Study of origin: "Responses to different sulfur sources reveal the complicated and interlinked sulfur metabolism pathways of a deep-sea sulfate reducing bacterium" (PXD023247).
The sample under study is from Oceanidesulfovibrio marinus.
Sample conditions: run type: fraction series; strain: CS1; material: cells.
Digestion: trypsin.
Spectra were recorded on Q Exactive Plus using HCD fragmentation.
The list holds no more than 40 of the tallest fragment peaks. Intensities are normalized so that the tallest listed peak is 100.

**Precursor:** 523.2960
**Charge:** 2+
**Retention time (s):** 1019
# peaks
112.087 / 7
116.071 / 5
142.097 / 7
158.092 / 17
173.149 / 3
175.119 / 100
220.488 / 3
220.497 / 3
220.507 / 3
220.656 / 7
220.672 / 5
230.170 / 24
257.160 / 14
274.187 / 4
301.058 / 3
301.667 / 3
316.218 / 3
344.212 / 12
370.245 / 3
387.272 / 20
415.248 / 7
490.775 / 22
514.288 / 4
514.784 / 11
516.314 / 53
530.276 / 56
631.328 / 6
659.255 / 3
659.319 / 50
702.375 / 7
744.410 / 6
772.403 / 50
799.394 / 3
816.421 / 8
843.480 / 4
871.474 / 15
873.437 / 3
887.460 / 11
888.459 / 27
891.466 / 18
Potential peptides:
1. [TMT6plex]-NADELVR: 99%
Modified residues: a TMT 6/10/11-plex tag on the N-terminus
Elemental formula: C41[13C]4H77N12[15N]O15
Mass error: +0.7 ppm
Intensity explained: 78%
From protein: Alkyl hydroperoxide reductase C (DQK91_12665, A0A6P1ZEE0)
Taxon: Oceanidesulfovibrio marinus
Measured neutral mass: 1044.577 Da
Residues whose order the peaks leave open: none
Peak assignments: 112.087 (immonium R-17); 158.092 (y1-17); 175.119 (y1); 230.170 (cleaved tag); 257.160 (y2-17); 274.187 (y2); 316.218 (a1); 344.212 (b1); 370.245 (y3-17); 387.272 (y3); 415.248 (b2); 514.288 (parent-18^2); 514.784 (parent-17^2); 516.314 (y4); 530.276 (b3); 631.328 (a4); 659.319 (b4); 702.375 (y6); 744.410 (a5); 772.403 (b5); 843.480 (a6); 871.474 (b6)